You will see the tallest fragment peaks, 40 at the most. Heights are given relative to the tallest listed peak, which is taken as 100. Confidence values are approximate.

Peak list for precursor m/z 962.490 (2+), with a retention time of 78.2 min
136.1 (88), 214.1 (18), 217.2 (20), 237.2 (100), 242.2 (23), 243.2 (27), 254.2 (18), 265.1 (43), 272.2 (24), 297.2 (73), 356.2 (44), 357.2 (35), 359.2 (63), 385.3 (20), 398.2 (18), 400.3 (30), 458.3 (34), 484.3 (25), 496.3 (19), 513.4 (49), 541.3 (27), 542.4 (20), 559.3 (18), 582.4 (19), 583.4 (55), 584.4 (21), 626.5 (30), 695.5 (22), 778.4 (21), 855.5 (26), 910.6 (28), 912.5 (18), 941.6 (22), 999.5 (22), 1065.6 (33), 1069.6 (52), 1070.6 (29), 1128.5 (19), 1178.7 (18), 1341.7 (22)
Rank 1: ITGLQLSLDQPFNVTYD
P(correct): 99%
Elemental formula: C87H134N20O29
Calculated monoisotopic mass: 1922.9626 Da
Cleavages seen: 8 of 16
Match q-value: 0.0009
Precursor neutral mass: 1922.965 Da
Residues the ladder does not order: I1-G3, S7-D9, P11-V14, Y16-D17
Matched peaks:
136.1: Imm-Y
254.2: b3-H2O+
272.2: b3+
297.2: y2+
385.3: b4+
398.2: y3+
496.3: b5-NH3+
513.4: b5+
626.5: b6+
695.5: b7-H2O+
855.5: y7+
941.6: b9+
1069.6: b10+
1070.6: b10+ isotope

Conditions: Organism: Exaiptasia diaphana. Experimental condition: material: host tissue fraction (symbionts removed). The proteins underwent trypsin digestion. Acquired on Orbitrap Fusion Lumos with HCD. MS2 resolution: low (0.5 m/z tolerance).